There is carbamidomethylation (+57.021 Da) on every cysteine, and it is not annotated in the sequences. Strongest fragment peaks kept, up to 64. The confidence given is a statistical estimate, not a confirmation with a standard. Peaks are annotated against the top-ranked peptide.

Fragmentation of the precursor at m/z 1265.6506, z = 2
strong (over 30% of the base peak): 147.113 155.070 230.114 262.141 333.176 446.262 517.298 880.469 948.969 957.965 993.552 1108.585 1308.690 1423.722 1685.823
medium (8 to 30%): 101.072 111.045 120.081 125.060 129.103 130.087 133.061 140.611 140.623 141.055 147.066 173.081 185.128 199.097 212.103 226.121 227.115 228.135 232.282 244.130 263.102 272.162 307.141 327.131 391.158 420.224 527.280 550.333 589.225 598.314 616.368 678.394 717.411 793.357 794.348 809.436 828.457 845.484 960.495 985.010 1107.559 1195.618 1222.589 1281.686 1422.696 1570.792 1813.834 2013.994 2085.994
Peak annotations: 147.113 (y1 +K) | 262.141 (y2 +D) | 333.176 (y3 +A) | 446.262 (y4 +L) | 517.298 (y5 +A) | 616.368 (y6 +V) | 717.411 (y7 +T) | 845.484 (y8 +Q) | 960.495 (y9 +D) | 1107.559 (y10 +F) | 1222.589 (y11 +D) | 1422.696 (y13 +SL) | 809.436 (b7) | 880.469 (b8 +A) | 993.552 (b9 +L) | 1108.585 (b10 +D) | 1195.618 (b11 +S) | 598.314 (b11++) | 1308.690 (b12 +L) | 1423.722 (b13 +D) | 1570.792 (b14 +F) | 1685.823 (b15 +D) | 957.965 (b17++ +QT) | 2013.994 (b18 +V) | 129.103 (y1-H2O) | 130.087 (y1-NH3) | 244.130 (y2-H2O) | 828.457 (y8-NH3) | 948.969 (b17-H2O++) | 185.128 (int. AL) | 212.103 (int. QT-H2O) | 230.114 (int. QT) | 263.102 (int. DF) | 272.162 (int. TVA) | 391.158 (int. FDQ) | 101.072 (immonium Q) | 120.081 (immonium F)
Best match: ARPLIQ(-17.03)M(+15.99)ALDSLDFDQTVALADK
Confidence: 60%
Runners-up: ARP(+15.99)LIQ(-17.03)MALDSLDFDQTVALADK, probability 10%

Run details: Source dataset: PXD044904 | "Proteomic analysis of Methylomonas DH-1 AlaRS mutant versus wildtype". The sample originates from Methylomonas sp. Sample conditions: strain: DH-1; material: cells; medium: nitrate mineral salts medium with 20% methane. Digestion was done with trypsin. Setup: Q Exactive Plus, HCD.